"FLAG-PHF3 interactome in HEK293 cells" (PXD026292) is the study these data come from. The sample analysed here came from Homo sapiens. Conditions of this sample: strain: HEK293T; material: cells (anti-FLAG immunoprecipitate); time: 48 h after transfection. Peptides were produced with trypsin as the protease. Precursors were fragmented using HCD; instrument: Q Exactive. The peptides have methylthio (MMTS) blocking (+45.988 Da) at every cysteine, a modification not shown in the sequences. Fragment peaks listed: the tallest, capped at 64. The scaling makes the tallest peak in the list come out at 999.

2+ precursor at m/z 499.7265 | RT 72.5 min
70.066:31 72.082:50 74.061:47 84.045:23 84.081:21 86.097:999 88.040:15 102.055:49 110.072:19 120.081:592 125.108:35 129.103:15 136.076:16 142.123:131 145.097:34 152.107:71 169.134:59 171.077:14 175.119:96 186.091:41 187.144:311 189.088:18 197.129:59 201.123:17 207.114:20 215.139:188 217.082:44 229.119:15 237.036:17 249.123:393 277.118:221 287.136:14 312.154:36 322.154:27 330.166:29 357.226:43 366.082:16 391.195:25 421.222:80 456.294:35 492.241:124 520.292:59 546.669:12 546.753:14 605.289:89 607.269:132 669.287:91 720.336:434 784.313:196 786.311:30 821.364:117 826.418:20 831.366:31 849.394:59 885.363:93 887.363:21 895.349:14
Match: LTDCVVM[Oxidation]R (very high)
Chemical formula: C39H71N11O13S3 | Theoretical neutral mass: 997.4395 Da | Matched intensity: 50%
Annotation:
72.082 imm V
74.061 imm T
86.097 imm L/I
88.040 imm D
175.119 y1
187.144 a2
189.088 int TD-CO
197.129 b2-H2O
215.139 b2
217.082 int TD
312.154 b3-H2O
322.154 y2
330.166 b3
357.226 y3-CH4SO
366.082 int TDC
421.222 y3
456.294 y4-CH4SO
520.292 y4
605.289 y5-CH4SO
669.287 y5
784.313 y6
821.364 y7-CH4SO
885.363 y7
Another precursor seems to contribute: FELDTSER, charge 2, m/z 498.74; its peaks: b2 277.118, y3 391.195, y4 492.241, y5 607.269, y7 849.394